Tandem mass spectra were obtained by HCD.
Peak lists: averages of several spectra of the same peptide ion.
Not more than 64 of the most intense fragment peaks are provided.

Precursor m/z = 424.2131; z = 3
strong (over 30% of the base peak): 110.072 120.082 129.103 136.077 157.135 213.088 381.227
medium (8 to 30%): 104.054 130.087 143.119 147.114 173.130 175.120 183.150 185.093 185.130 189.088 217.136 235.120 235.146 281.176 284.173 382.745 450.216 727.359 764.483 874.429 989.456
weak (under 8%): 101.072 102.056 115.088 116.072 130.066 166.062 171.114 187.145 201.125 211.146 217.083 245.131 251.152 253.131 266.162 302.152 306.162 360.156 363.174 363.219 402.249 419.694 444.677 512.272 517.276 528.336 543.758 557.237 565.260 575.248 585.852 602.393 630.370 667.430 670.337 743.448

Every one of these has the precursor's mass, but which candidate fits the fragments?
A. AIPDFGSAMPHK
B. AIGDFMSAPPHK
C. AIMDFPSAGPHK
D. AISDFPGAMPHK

AIPDFGSAMPHK, candidate A. Compare the matched b and y ions: 10 for A, 5 for B, 5 for C and 6 for D.

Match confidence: confident
Fragment assignments: y1 (147.114), y2 (284.173), y3 (381.227), y4 (512.272), y6 (670.337), y7 (727.359), y8 (874.429), y9 (989.456), y10(2+) (543.758), b2 (185.130), y1-H2O (129.103), y1-NH3 (130.087), y2-H2O (266.162), y3-H2O (363.219), a2 (157.135), internal IP-CO (183.150), internal PD-CO (185.093), internal IP (211.146), internal PD (213.088), internal PH (235.120), internal PDF (360.156), internal FGSA (363.174), internal PDFGSA (575.248), Imm-M (104.054), Imm-H (110.072), Imm-F (120.082)